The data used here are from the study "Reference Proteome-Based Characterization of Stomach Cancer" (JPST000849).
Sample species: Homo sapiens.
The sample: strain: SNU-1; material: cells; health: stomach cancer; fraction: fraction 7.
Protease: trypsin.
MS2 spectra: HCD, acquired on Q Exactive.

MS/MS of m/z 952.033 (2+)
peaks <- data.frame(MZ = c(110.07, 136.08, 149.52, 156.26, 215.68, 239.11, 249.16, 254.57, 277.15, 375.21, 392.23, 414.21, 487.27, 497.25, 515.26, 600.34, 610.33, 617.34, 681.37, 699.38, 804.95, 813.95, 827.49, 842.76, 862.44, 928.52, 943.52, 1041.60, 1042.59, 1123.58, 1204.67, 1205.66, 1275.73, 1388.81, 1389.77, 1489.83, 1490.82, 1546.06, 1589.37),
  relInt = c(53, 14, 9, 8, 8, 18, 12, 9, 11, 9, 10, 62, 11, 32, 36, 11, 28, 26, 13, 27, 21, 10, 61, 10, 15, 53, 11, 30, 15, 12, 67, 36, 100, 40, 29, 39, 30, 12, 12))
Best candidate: IYHTIAYLTPLPQPNR[Label:13C(6)] (prob. 99%)
Modifications: a heavy SILAC label on R16
Chemical formula: C83[13C]6H137N23O23
Monoisotopic mass: 1902.0459 Da
Bond coverage: 11 of 15
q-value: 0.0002
Source protein: Microsomal glutathione S-transferase 1 (MGST1, P10620)
Protein's organism: Homo sapiens
Order taken from the database: I1-Y2, P10-L11, P12-Q13, N15-R16
Assignments: 110.07 (imm H); 136.08 (imm Y); 239.11 (int(HT)); 249.16 (a2); 277.15 (b2); 375.21 (y3-NH3); 392.23 (y3); 414.21 (b3); 497.25 (b4-H2O); 515.26 (b4); 610.33 (b5-H2O); 617.34 (y5); 681.37 (b6-H2O); 699.38 (b6); 804.95 (b14++); 813.95 (y14++); 827.49 (y7); 862.44 (b7); 928.52 (y8); 943.52 (parent-NH3++); 1041.60 (y9); 1204.67 (y10); 1275.73 (y11); 1388.81 (y12); 1489.83 (y13)